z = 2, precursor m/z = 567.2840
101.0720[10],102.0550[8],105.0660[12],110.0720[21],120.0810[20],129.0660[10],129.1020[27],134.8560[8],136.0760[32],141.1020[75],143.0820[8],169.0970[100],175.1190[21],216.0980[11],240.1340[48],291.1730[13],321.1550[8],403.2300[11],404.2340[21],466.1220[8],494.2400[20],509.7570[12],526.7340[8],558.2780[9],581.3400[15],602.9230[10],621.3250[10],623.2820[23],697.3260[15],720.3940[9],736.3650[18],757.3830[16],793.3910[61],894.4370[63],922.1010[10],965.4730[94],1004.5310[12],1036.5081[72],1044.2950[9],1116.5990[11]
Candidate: PAATGLESTMR 99%
Modified residues: none
Formula: C46H80N14O17S
Theoretical neutral mass: 1132.5547 Da
Matched intensity: 65%
Taxon: Mycobacterium tuberculosis
Order taken from the database: S8-M10
Assigned peaks: 169.0970 is b2 | 965.4730 is y9 | 141.1020 is a2 | 1036.5081 is y10 | 894.4370 is y8 | 793.3910 is y7 | 240.1340 is b3 | 623.2820 is y5 | 175.1190 is y1 | 494.2400 is y4 | 736.3650 is y6 | 509.7570 is y10-18^2 | 558.2780 is p-18^2 | 143.0820 is int(AA) | 102.0550 is imm(E)

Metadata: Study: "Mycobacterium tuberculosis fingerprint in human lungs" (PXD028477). Species listed for the study: Homo sapiens and Mycobacterium tuberculosis H37Rv. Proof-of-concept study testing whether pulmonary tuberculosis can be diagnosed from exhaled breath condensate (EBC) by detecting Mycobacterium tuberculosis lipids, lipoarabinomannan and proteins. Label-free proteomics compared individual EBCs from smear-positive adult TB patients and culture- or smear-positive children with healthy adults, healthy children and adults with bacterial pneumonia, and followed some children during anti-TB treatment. Conditions of this sample: material: exhaled breath condensate; extract: total protein, trypsin digest. Enzyme used for proteolysis: trypsin. Acquisition was done on Q Exactive HF-X.